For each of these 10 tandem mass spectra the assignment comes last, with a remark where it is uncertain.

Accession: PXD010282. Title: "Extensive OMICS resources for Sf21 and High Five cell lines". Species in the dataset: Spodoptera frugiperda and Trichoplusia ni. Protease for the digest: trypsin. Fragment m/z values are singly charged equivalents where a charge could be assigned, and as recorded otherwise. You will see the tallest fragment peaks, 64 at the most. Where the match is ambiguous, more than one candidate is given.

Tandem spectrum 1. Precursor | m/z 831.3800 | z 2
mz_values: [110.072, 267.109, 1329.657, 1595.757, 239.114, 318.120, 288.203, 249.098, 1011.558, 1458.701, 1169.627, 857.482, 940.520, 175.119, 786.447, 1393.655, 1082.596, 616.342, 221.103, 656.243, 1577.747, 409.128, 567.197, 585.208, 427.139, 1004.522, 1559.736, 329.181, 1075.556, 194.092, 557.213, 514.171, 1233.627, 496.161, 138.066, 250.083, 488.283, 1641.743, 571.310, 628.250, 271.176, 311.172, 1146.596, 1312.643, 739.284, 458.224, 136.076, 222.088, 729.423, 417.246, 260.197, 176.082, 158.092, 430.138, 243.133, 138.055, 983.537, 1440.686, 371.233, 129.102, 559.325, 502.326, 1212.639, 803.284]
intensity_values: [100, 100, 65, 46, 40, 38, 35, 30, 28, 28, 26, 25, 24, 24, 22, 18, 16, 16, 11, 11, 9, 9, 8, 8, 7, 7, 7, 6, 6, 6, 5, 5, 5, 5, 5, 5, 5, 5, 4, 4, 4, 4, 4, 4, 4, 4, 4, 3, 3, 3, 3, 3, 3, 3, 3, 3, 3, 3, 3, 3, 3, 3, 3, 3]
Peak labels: 175.119 y(1) +R, 288.203 y(2) +L, 417.246 y(3) +E, 488.283 y(4) +A, 559.325 y(5) +A, 616.342 y(6) +G, 729.423 y(7) +L, 786.447 y(8) +G, 857.482 y(9) +A, 1004.522 y(10) +M(+15.99), 1075.556 y(11) +A, 1146.596 y(12) +A, 1233.627 y(13) +S, 1393.655 y(14) +C(+57.02), 267.109 b(2) +HE, 427.139 b(3) +C(+57.02), 514.171 b(4) +S, 585.208 b(5) +A, 656.243 b(6) +A, 803.284 b(7) +M(+15.99), 158.092 y(1)-NH3, 271.176 y(2)-NH3, 940.520 y(10)-CH4SO, 1011.558 y(11)-CH4SO, 1082.596 y(12)-CH4SO, 1169.627 y(13)-CH4SO, 1329.657 y(14)-CH4SO, 1458.701 y(15)-CH4SO, 249.098 b(2)-H2O, 409.128 b(3)-H2O, 496.161 b(4)-H2O, 567.197 b(5)-H2O, 739.284 b(7)-CH4SO, 239.114 a(2), 557.213 a(5), 628.250 a(6), 243.133 internal-EL, 110.072 immonium H
Sequence: HEC(+57.02)SAAM(+15.99)AGLGAAELR via the M+2 peak (prob. 90%)
Intensity explained: 79%

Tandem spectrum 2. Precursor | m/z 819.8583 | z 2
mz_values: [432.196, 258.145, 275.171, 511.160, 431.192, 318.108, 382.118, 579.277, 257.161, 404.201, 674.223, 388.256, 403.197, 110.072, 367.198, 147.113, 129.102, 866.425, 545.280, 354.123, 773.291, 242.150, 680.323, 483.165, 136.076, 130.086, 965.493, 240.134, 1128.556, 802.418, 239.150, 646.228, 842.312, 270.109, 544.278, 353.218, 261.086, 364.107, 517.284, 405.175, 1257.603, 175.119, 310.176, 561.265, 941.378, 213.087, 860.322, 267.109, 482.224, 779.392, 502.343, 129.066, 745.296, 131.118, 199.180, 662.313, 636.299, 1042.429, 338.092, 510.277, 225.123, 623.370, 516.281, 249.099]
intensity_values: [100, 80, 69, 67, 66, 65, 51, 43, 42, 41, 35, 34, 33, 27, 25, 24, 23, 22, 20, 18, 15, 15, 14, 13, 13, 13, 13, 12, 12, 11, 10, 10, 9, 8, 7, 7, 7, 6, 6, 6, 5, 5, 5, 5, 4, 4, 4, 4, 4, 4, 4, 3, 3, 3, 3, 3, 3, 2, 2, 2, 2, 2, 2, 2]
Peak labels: 147.113 y(1) +K, 310.176 y(2) +Y, 367.198 y(3) +G, 482.224 y(4) +D, 579.277 y(5) +P, 680.323 y(6) +T, 779.392 y(7) +V, 866.425 y(8) +S, 965.493 y(9) +V, 1128.556 y(10) +Y, 1257.603 y(11) +E, 382.118 b(3) +C(+39.99)TH, 511.160 b(4) +E, 674.223 b(5) +Y, 773.291 b(6) +V, 860.322 b(7) +S, 129.102 y(1)-H2O, 130.086 y(1)-NH3, 561.265 y(5)-H2O, 662.313 y(6)-H2O, 364.107 b(3)-H2O, 842.312 b(7)-H2O, 941.378 b(8)-H2O, 1042.429 b(9)-H2O, 354.123 a(3), 483.165 a(4), 646.228 a(5), 745.296 a(6), 270.109 internal-PDG, 110.072 immonium H, 136.076 immonium Y
Sequence: C(+39.99)THEYVSVTPDGYK (prob. 70%)

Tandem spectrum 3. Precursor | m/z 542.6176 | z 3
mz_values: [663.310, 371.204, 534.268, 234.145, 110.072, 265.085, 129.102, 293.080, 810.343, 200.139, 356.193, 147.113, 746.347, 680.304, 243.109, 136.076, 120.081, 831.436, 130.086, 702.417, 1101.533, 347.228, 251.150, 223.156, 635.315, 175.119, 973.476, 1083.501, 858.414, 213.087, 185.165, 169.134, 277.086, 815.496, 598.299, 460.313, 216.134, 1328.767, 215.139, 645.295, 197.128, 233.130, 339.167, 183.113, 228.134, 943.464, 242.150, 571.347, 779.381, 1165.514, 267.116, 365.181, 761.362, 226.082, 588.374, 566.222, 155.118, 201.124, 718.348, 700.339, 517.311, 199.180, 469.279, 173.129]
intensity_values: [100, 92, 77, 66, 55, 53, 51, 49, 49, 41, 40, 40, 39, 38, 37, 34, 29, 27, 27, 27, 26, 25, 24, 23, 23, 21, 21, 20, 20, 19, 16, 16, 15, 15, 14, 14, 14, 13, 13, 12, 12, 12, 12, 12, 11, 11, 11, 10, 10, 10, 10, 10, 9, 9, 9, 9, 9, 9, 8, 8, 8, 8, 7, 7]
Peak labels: 147.113 y(1) +K, 234.145 y(2) +S, 347.228 y(3) +I, 460.313 y(4) +L, 588.374 y(5) +Q, 702.417 y(6) +N, 815.496 y(7) +L, 371.204 b(3) +RVD, 534.268 b(4) +Y, 663.310 b(5) +E, 810.343 b(6) +M(+15.99), 129.102 y(1)-H2O, 130.086 y(1)-NH3, 216.134 y(2)-H2O, 571.347 y(5)-NH3, 120.081 b(2)-NH3^2+, 645.295 b(5)-H2O, 746.347 b(6)-CH4SO, 973.476 b(8)-CH4SO, 1101.533 b(9)-CH4SO, 635.315 a(5), 173.129 internal-IS-CO, 183.113 internal-IS-H2O, 200.139 internal-LN-CO, 201.124 internal-IS, 228.134 internal-LN, 242.150 internal-QL, 243.109 internal-NQ, 277.086 internal-EM(+15.99), 356.193 internal-LNQ, 469.279 internal-LNQL, 136.076 immonium Y
Sequence: RVDYEM(+15.99)LNQLISK via the M+1 peak (prob. 99%)
Intensity explained: 63%

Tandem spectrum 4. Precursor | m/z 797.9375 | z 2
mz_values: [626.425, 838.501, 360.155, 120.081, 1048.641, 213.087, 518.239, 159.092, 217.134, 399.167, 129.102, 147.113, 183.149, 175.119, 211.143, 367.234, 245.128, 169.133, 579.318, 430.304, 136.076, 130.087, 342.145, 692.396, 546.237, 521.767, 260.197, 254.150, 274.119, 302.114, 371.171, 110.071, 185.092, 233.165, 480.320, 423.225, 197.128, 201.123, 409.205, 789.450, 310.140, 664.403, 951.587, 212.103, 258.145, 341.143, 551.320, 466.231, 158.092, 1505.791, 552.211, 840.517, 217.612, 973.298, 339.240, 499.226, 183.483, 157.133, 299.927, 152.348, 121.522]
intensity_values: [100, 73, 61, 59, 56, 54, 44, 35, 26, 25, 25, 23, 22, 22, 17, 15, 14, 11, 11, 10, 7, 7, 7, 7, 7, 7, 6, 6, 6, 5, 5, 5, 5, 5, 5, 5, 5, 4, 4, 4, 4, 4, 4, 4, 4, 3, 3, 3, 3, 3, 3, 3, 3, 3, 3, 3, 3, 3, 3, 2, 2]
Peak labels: 147.113 y(1) +K, 260.197 y(2) +L, 430.304 y(4) +GL, 626.425 y(6) +PV, 838.501 y(8) +PD, 951.587 y(9) +I, 1048.641 y(10) +P, 245.128 b(2) +FP, 360.155 b(3) +D, 546.237 b(4) +W, 129.102 y(1)-H2O, 130.087 y(1)-NH3, 342.145 b(3)-H2O, 217.134 a(2), 518.239 a(4), 169.133 internal-PV-CO, 183.149 internal-PI-CO, 185.092 internal-PD-CO, 197.128 internal-PV, 211.143 internal-PI, 213.087 internal-PD, 254.150 internal-PVG, 274.119 internal-DW-CO, 302.114 internal-DW, 310.140 internal-PDP, 367.234 internal-PVGL, 399.167 internal-PDW, 423.225 internal-PIPD, 466.231 internal-PDPVG, 480.320 internal-PVGLL, 120.081 immonium F, 159.092 immonium W
Sequence: FPDWPIPDPVGLLK via the M+1 peak (prob. 99%)
Intensity explained: 84%

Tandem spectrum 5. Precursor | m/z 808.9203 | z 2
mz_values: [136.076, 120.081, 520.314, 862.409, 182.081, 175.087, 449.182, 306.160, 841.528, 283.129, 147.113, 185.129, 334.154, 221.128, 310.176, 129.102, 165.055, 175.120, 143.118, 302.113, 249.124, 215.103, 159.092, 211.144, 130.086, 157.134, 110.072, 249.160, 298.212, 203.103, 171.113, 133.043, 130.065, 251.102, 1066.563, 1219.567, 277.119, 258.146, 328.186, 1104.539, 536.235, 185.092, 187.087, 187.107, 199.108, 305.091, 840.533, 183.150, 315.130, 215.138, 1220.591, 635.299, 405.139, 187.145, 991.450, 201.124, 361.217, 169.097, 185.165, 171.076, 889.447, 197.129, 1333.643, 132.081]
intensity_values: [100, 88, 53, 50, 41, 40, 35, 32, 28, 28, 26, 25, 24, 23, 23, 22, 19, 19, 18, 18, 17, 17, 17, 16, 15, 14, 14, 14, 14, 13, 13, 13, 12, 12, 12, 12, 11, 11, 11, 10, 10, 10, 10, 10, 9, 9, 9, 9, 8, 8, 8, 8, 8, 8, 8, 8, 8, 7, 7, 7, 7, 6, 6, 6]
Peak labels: 175.120 y(1) +R, 361.217 y(3) +SV, 862.409 y(8), 991.450 y(9) +E, 1104.539 y(10) +L, 1219.567 y(11) +D, 185.129 b(2) +AI, 298.212 b(3) +L, 157.134 a(2)
Sequence: AILVDLEPGTMDSVR via the M+1 peak (prob. 90%)
Intensity explained: 13%

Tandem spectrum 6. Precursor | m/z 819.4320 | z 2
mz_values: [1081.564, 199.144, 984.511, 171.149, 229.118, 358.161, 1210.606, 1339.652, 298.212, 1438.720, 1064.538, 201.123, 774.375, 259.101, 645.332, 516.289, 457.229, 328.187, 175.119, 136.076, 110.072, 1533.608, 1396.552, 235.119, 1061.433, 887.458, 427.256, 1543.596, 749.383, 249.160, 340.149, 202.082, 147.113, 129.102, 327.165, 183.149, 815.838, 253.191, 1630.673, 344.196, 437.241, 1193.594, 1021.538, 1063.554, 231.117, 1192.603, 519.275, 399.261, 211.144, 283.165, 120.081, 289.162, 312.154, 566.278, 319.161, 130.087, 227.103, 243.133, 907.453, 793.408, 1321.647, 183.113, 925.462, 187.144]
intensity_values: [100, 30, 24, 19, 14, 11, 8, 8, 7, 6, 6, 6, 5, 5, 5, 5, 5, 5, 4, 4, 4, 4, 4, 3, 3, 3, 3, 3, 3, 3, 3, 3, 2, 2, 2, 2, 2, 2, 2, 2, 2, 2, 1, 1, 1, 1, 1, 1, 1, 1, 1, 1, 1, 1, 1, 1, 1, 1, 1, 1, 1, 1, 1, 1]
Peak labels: 175.119 y(1) +R, 289.162 y(2) +N, 516.289 y(4) +NL, 645.332 y(5) +E, 774.375 y(6) +E, 887.458 y(7) +L, 984.511 y(8) +P, 1081.564 y(9) +P, 1210.606 y(10) +E, 1339.652 y(11) +E, 1438.720 y(12) +V, 199.144 b(2) +VV, 298.212 b(3) +V, 427.256 b(4) +E, 1063.554 y(9)-H2O, 1064.538 y(9)-NH3, 1192.603 y(10)-H2O, 1321.647 y(11)-H2O, 171.149 a(2), 399.261 a(4), 183.149 internal-PL-CO, 201.123 internal-VE-CO, 211.144 internal-PL, 227.103 internal-EP, 229.118 internal-VE, 243.133 internal-LE, 328.187 internal-VVE, 340.149 internal-VEE-H2O, 358.161 internal-VEE, 437.241 internal-EPPL, 457.229 internal-VVEE, 566.278 internal-PPLEE
Sequence: VVVEEPPLEENLNR via the M+1 peak (prob. 99%)
Intensity explained: 80%

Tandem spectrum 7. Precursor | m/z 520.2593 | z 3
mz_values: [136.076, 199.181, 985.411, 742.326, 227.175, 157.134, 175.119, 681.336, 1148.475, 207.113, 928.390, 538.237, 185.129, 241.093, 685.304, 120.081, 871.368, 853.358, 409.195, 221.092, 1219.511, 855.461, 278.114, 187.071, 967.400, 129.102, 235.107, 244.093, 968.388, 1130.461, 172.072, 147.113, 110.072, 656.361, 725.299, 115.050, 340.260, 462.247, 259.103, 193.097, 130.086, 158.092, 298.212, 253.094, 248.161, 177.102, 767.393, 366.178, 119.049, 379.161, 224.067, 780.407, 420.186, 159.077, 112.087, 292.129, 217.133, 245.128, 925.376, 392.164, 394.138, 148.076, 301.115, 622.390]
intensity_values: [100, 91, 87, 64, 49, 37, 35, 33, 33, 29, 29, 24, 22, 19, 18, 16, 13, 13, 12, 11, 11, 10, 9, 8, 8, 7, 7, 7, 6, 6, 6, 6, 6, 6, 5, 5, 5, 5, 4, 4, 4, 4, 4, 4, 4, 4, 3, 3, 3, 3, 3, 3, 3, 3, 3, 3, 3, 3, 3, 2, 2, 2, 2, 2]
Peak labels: 175.119 y(1) +R, 409.195 y(3) +D(-18.01)H, 538.237 y(4) +E, 685.304 y(5) +F, 742.326 y(6) +G, 871.368 y(7) +E, 928.390 y(8) +G, 985.411 y(9) +G, 1148.475 y(10) +Y, 1219.511 y(11) +A, 227.175 b(2) +LL, 340.260 b(3) +L, 158.092 y(1)-NH3, 392.164 y(3)-NH3, 725.299 y(6)-NH3, 853.358 y(7)-H2O, 967.400 y(9)-H2O, 968.388 y(9)-NH3, 1130.461 y(10)-H2O, 199.181 a(2), 115.050 internal-GG, 157.134 internal-LA-CO, 159.077 internal-GE-CO, 185.129 internal-LA, 187.071 internal-GE, 193.097 internal-YG-CO, 207.113 internal-AY-CO, 221.092 internal-YG, 235.107 internal-AY, 244.093 internal-GGE, 278.114 internal-YGG, 292.129 internal-AYG, 298.212 internal-LLA, 301.115 internal-GGEG, 110.072 immonium H, 112.087 immonium R-NH3, 120.081 immonium F, 136.076 immonium Y
Sequence: LLLAYGGEGFED(-18.01)HR (prob. 85%)
Intensity explained: 84%

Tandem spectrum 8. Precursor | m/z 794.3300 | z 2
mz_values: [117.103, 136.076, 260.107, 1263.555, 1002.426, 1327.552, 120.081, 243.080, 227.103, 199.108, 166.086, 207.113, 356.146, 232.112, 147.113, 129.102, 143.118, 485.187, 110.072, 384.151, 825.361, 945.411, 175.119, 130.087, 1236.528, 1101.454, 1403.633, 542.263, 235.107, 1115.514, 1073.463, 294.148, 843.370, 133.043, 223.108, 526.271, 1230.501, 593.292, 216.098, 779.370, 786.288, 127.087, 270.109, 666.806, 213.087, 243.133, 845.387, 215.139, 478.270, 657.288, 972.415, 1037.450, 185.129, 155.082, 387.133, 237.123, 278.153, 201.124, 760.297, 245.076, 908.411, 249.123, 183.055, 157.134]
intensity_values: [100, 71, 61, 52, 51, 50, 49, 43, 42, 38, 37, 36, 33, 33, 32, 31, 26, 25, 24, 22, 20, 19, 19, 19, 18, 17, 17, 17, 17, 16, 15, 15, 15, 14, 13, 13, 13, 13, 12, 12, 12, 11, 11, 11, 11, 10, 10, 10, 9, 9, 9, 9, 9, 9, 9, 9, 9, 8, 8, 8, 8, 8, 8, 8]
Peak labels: 147.113 y(1) +K, 294.148 y(2) +M(+15.99), 542.263 y(4) +TF, 657.288 y(5) +D, 843.370 y(6) +W, 972.415 y(7) +E, 1101.454 y(8) +E, 1230.501 y(9) +E, 1327.552 y(10) +P, 260.107 b(2) +VC(+57.02), 129.102 y(1)-H2O, 130.087 y(1)-NH3, 478.270 y(4)-CH4SO, 593.292 y(5)-CH4SO, 779.370 y(6)-CH4SO, 825.361 y(6)-H2O, 908.411 y(7)-CH4SO, 1263.555 y(10)-CH4SO, 232.112 a(2), 356.146 internal-PEE, 387.133 internal-C(+57.02)PE, 485.187 internal-PEEE, 120.081 immonium F, 133.043 immonium C(cam)
Sequence: VC(+57.02)PEEEWDTFM(+15.99)K via the M+1 peak (prob. 98%)
Intensity explained: 41%

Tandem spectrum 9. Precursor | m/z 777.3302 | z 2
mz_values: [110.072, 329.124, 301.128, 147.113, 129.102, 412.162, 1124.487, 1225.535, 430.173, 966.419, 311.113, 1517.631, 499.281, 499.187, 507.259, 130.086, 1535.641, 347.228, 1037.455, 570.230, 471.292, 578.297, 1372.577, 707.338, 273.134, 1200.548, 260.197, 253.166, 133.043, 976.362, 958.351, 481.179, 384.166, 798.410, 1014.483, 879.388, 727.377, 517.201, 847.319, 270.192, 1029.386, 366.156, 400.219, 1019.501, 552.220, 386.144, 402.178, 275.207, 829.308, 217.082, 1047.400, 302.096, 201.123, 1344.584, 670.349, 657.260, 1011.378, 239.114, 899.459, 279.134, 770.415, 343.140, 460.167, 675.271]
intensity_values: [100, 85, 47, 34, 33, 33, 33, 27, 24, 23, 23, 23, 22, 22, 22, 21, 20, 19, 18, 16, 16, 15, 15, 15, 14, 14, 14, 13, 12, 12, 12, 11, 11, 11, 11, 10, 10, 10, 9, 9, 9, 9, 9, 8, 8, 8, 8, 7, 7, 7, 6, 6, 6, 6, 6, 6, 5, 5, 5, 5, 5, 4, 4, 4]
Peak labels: 147.113 y(1) +K, 260.197 y(2) +L, 347.228 y(3) +S, 507.259 y(4) +C(+57.02), 578.297 y(5) +A, 707.338 y(6) +E, 879.388 y(8) +GD, 966.419 y(9) +S, 1037.455 y(10) +A, 1124.487 y(11) +S, 1225.535 y(12) +T, 329.124 b(2) +(+27.99)-YH, 430.173 b(3) +T, 517.201 b(4) +S, 675.271 b(6) +AS, 847.319 b(8) +GD, 976.362 b(9) +E, 1047.400 b(10) +A, 129.102 y(1)-H2O, 130.086 y(1)-NH3, 1344.584 y(13)-H2O, 311.113 b(2)-H2O, 412.162 b(3)-H2O, 570.230 b(5)-H2O, 657.260 b(6)-H2O, 829.308 b(8)-H2O, 958.351 b(9)-H2O, 1029.386 b(10)-H2O, 301.128 a(2), 402.178 a(3), 201.123 internal-SL, 239.114 internal-HT, 302.096 internal-GDE, 110.072 immonium H, 133.043 immonium C(cam)
Sequence: (+27.99)-YHTSASGDEAC(+57.02)SLK (prob. 90%)
Intensity explained: 70%

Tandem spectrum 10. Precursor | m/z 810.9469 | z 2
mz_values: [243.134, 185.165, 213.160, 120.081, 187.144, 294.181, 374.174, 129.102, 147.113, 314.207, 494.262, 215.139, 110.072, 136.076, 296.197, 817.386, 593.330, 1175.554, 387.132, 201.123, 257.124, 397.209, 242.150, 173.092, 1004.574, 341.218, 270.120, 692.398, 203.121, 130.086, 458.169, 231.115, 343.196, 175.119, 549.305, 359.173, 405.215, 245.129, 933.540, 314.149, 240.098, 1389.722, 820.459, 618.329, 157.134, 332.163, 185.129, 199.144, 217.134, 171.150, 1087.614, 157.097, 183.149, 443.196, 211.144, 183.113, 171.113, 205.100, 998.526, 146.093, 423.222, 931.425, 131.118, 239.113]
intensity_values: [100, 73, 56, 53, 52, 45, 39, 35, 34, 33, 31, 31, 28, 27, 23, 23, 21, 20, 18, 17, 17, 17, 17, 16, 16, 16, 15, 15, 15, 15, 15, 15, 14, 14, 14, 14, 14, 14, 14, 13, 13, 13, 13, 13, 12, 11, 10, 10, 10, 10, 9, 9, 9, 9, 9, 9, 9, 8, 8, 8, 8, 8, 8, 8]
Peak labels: 147.113 y(1) +K, 294.181 y(2) +F, 423.222 y(3) +E, 494.262 y(4) +A, 593.330 y(5) +V, 692.398 y(6) +V, 820.459 y(7) +Q, 933.540 y(8) +L, 1004.574 y(9) +A, 213.160 b(2) +VL, 341.218 b(3) +Q, 129.102 y(1)-H2O, 130.086 y(1)-NH3, 405.215 y(3)-H2O, 1087.614 y(10)-CH4SO, 1389.722 y(12)-H2O, 185.165 a(2), 332.163 internal-M(+15.99)AL, 120.081 immonium F
Sequence: VLQQM(+15.99)ALQVVAEFK via the M+1 peak (prob. 99%)
Intensity explained: 38%